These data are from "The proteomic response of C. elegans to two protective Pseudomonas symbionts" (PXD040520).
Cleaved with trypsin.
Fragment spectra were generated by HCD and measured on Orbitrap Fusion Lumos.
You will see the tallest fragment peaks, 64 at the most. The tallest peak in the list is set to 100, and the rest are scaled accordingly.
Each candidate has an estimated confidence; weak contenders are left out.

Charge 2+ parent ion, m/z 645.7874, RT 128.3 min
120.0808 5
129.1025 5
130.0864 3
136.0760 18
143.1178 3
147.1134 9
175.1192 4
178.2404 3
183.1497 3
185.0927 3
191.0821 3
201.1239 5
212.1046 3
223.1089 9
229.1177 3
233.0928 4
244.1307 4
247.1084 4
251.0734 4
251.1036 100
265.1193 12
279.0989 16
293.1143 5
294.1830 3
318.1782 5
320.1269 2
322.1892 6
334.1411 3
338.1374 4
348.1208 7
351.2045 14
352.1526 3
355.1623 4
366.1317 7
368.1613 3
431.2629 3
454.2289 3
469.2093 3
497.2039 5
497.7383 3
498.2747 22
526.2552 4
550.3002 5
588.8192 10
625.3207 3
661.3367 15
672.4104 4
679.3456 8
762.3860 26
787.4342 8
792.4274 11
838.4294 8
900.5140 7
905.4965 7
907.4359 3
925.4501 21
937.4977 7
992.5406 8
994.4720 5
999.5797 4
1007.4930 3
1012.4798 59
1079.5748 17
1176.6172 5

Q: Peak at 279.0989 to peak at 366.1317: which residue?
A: The difference is 87.0328, which corresponds to serine (S), residue mass 87.0320.

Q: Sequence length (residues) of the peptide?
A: The peptide is 10 residues long.

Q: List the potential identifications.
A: DYSYTYFGFK, very high

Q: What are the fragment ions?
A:
Imm-F	120.0808
y1-H2O	129.1025
y1-NH3	130.0864
Imm-Y	136.0760
y1	147.1134
int YT-H2O	247.1084
a2	251.1036
int YT	265.1193
b2	279.0989
y2	294.1830
int SYT-H2O	334.1411
a3	338.1374
b3-H2O	348.1208
y3	351.2045
int SYT	352.1526
b3	366.1317
int YFG	368.1613
int TYFG	469.2093
y8-H2O^2	497.7383
y4	498.2747
y5	661.3367
y6	762.3860
y7-H2O	907.4359
y7	925.4501
y8-H2O	994.4720
y8	1012.4798
Likely co-fragmented peptide: IPSSLLEVEFR (2+), giving y1 175.1192, y2 322.1892, y4 550.3002, y5 679.3456, y6 792.4274, y8 992.5406, y9 1079.5748